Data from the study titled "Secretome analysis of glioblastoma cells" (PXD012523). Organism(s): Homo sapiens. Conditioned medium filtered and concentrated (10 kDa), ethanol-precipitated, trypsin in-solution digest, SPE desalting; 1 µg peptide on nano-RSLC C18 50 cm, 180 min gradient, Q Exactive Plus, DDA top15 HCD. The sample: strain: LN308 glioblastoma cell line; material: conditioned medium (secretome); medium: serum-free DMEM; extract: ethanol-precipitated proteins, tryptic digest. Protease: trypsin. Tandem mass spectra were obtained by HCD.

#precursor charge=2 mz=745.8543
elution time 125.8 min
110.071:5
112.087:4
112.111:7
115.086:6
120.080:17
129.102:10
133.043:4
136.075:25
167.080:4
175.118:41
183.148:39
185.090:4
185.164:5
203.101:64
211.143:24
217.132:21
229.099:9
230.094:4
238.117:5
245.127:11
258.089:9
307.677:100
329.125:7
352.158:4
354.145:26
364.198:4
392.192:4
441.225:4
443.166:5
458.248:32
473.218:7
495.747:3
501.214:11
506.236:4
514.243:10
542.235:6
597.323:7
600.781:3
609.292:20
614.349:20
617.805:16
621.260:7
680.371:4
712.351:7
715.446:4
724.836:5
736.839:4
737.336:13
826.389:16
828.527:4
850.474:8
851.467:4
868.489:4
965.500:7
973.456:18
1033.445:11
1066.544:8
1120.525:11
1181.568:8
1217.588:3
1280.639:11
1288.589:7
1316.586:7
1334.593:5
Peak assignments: 175.118 y1, 458.248 y3, 614.349 y4, 495.747 y7^2, 617.805 y9^2, 354.145 b3, 501.214 b4, 1033.445 b8, 1316.586 b10, 441.225 y3-17, 597.323 y4-17, 712.351 y5-17, 826.389 y6-17, 973.456 y7-17, 1120.525 y8-17, 1217.588 y9-17, 609.292 y9-17^2, 229.099 a2, 473.218 a4, 1288.589 a10, 736.839 precursor-18^2, 737.336 precursor-17^2, 392.192 internal PFF, 506.236 internal PFFN, 621.260 internal PFFND, 112.087 imm(R-17), 120.080 imm(F)
Leading candidate: C[Pyro-carbamidomethyl]LPFFNDRPWR
Confidence in the match: likely, 75%
Close rivals: something else (long shot, 25%)
Precursor neutral mass: 1489.694 Da